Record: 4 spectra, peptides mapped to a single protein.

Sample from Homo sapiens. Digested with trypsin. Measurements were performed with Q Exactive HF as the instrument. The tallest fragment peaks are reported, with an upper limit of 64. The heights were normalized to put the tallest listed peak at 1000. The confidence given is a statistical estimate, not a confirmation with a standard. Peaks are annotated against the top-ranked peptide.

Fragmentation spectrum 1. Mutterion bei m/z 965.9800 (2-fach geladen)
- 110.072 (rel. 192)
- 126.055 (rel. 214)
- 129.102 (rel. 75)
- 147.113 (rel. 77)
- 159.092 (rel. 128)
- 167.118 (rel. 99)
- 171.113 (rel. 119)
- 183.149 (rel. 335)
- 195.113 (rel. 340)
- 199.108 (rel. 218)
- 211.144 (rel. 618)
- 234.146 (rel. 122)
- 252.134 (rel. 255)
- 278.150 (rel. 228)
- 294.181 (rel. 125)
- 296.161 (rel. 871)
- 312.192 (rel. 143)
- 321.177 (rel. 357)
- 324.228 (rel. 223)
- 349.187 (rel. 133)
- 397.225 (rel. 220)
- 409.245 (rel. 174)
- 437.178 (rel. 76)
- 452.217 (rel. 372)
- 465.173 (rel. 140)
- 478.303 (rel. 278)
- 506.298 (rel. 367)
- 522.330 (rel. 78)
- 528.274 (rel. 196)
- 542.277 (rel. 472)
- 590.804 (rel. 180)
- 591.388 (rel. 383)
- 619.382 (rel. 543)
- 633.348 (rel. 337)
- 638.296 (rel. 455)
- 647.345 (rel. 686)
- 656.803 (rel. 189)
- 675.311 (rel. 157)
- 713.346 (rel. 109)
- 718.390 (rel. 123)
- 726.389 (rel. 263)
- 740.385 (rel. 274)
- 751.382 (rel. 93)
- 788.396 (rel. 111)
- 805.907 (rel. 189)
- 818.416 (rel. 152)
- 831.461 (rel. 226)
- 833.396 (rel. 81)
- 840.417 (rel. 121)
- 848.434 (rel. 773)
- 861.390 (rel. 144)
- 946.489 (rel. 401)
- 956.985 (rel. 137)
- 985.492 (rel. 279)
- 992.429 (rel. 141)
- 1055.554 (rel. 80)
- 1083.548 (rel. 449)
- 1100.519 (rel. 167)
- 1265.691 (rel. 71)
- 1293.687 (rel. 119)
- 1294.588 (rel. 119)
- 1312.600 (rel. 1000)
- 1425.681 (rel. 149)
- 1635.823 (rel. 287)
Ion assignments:
- y1 +K, 147.113
- y2 +S, 234.146
- y3 +S, 321.177
- y4 +M, 452.217
- y5 +W, 638.296
- y6 +L, 751.382
- y7 +P, 848.434
- y8 +H, 985.492
- y9 +D, 1100.519
- y11 +PD, 1312.600
- y11^2, 656.803
- y12 +I, 1425.681
- y12^2, 713.346
- y14 +PI, 1635.823
- y14^2, 818.416
- b2 +PP, 195.113
- b3 +T, 296.161
- b5 +PI, 506.298
- b6 +I, 619.382
- b8 +PD, 831.461
- b9 +D, 946.489
- b10 +H, 1083.548
- b10^2, 542.277
- b11^2 +P, 590.804
- b12 +L, 1293.687
- b12^2, 647.345
- b13^2 +W, 740.385
- b14^2 +M, 805.907
- y1-H2O, 129.102
- y11-H2O, 1294.588
- b3-H2O, 278.150
- b15-H2O^2, 840.417
- a2, 167.118
- a5, 478.303
- a6, 591.388
- a10, 1055.554
- a12, 1265.691
- prec-H2O^2, 956.985
- int(PT-CO), 171.113
- int(PI-CO), 183.149
- int(PT), 199.108
- int(PI), 211.144
- int(TPI-H2O), 294.181
- int(TPI), 312.192
- int(PII), 324.228
- int(PLW), 397.225
- int(PTPI), 409.245
- int(PDDH), 465.173
- int(PTPII), 522.330
- int(PDDHPL), 675.311
- imm. H, 110.072
- imm. W, 159.092
First choice: PPTPIIPDDHPLWMSSK, probability 0.99

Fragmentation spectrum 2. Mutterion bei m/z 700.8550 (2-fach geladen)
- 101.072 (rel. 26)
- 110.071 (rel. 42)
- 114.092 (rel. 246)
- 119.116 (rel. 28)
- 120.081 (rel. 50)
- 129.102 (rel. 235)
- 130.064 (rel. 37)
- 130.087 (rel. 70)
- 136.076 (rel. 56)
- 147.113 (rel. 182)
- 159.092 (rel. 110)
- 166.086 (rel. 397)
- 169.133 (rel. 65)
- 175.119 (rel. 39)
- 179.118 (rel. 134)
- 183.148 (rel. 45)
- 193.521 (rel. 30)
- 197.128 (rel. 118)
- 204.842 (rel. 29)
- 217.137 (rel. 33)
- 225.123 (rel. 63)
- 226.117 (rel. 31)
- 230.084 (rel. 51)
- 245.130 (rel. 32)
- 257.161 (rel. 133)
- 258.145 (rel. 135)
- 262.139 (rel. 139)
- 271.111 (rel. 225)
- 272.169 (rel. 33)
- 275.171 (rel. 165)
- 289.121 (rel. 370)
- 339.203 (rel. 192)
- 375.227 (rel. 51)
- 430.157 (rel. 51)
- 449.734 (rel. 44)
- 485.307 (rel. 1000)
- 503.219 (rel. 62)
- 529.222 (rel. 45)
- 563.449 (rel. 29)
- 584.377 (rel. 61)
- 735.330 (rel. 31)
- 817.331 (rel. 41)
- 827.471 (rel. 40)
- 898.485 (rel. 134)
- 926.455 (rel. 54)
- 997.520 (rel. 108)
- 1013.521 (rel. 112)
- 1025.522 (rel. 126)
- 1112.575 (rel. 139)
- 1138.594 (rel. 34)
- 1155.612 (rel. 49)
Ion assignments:
- y1 +K, 147.113
- y2 +Q, 275.171
- y4 +PI, 485.307
- y5 +V, 584.377
- y7 +NE, 827.471
- y8 +A, 898.485
- y9 +D, 1013.521
- y10 +V, 1112.575
- b2 +(+42.01)-VM(+15.99), 289.121
- b4 +VD, 503.219
- b7 +ANE, 817.331
- y1-H2O, 129.102
- y1-NH3, 130.087
- y2-H2O, 257.161
- y2-NH3, 258.145
- b2-CH4SO, 225.123
- b2-H2O, 271.111
- a1, 114.092
- int(VP-CO), 169.133
- int(VP), 197.128
- int(PIQ), 339.203
- int(DANE), 430.157
- imm. Q, 101.072
First choice: (+42.01)-VM(+15.99)VDANEVPIQK, probability 0.85

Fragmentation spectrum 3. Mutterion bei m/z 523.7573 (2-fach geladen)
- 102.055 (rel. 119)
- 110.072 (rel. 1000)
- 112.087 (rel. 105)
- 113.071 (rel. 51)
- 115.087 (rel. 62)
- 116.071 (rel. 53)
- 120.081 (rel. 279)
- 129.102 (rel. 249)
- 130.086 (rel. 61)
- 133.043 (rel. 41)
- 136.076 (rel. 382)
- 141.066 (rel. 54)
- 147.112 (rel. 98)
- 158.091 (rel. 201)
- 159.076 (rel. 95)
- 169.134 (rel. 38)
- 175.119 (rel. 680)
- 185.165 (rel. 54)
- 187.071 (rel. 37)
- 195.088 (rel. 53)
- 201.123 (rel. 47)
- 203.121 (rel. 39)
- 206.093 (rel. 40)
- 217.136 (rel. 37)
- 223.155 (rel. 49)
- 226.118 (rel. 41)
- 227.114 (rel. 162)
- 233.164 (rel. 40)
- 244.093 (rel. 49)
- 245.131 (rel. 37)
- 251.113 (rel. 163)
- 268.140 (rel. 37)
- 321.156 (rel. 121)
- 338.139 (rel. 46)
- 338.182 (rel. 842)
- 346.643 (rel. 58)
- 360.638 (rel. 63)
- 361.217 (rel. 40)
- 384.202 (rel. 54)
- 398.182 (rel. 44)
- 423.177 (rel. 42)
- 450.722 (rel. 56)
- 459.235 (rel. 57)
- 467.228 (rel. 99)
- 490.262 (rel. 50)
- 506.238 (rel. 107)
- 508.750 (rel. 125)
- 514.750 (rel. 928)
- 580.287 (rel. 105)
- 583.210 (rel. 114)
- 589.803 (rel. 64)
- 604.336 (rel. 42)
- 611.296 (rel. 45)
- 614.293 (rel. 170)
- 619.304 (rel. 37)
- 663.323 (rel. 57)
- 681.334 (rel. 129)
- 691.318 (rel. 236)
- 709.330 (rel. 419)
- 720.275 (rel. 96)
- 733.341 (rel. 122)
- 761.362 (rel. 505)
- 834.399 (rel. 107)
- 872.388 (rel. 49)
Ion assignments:
- y1 +R, 175.119
- y2 +Y, 338.182
- y3 +E, 467.228
- y4 +F, 614.293
- y5 +F, 761.362
- y6^2 +R, 459.235
- b4, 580.287
- b5 +E, 709.330
- b6 +Y, 872.388
- y1-NH3, 158.091
- y2-NH3, 321.156
- y6-NH3^2, 450.722
- b2-H2O, 268.140
- b5-H2O, 691.318
- a1, 102.055
- a5, 681.334
- prec-H2O^2, 514.750
- imm. R-NH3, 112.087
- imm. F, 120.081
- imm. Y, 136.076
First choice: (+42.01)-SRFFEYR, probability 0.85

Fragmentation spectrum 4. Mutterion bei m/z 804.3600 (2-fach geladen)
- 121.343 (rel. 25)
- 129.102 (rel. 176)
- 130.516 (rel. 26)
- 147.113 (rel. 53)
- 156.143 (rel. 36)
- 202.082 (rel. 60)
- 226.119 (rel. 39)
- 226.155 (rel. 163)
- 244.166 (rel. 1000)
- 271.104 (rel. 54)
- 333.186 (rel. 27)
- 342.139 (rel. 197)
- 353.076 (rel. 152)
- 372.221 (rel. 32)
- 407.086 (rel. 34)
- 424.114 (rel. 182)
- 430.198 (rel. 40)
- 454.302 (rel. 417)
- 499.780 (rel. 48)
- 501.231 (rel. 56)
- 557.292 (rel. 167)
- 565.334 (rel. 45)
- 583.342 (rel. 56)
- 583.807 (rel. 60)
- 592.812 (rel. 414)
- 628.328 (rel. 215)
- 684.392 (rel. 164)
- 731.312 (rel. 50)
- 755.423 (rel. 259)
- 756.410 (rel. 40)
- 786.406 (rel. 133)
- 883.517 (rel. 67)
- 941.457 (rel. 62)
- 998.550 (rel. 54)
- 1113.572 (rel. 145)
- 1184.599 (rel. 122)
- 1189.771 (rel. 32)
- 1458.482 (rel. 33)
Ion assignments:
- y1 +K, 147.113
- y2 +P, 244.166
- y4 +PL, 454.302
- y5 +E, 583.342
- y6 +T, 684.392
- y7 +A, 755.423
- y8 +K, 883.517
- y9 +D, 998.550
- y9^2, 499.780
- y10 +D, 1113.572
- y10^2, 557.292
- y11^2 +A, 592.812
- y12^2 +A, 628.328
- b2 +NS, 202.082
- b3 +C(+47.98), 353.076
- b4 +A, 424.114
- b14^2, 731.312
- y1-H2O, 129.102
- y2-H2O, 226.155
- y5-H2O, 565.334
- y11-H2O^2, 583.807
- b4-NH3, 407.086
First choice: NSC(+47.98)AADDKATEPLPK, probability 0.90

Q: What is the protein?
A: Glycine amidinotransferase, mitochondrial (GATM, P50440).

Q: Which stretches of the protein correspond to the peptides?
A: NSCAADDKATEPLPK (48-62), SRFFEYR (188-194), PPTPIIPDDHPLWMSSK (340-356), VMVDANEVPIQK (370-381).

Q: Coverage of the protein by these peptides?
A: 12% (51 of 423 residues).